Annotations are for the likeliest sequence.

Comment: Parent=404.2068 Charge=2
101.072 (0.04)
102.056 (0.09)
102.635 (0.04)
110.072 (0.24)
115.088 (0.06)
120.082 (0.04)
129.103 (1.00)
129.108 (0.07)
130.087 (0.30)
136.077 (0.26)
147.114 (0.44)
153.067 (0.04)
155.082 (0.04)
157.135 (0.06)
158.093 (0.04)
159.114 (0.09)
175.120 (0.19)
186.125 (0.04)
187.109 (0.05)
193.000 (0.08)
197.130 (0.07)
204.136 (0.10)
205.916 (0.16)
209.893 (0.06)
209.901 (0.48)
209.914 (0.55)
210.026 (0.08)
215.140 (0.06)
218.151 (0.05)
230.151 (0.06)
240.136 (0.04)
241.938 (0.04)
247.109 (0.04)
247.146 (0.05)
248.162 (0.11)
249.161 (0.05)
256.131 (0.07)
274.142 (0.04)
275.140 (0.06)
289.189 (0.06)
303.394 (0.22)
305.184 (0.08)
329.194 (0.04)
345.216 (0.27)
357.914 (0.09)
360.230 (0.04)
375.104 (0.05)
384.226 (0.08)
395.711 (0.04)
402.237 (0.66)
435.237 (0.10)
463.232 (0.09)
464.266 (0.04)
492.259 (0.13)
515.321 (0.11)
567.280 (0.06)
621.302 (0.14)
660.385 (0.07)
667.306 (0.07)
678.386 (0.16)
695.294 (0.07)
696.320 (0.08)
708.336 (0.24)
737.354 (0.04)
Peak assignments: 175.120 y1, 329.194 y3, 492.259 y4, 621.302 y5, 708.336 y6, 187.109 b2, 158.093 y1-NH3, 159.114 a2, 102.056 immonium E, 136.077 immonium Y
Hits:
* VSEYGPR	90%
Precursor error: +8.4 ppm; Intensity explained: 15%; Observed mass: 806.399 Da

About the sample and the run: The sample was obtained from Drosophila melanogaster. The protease used was trypsin. Fragmentation method: HCD.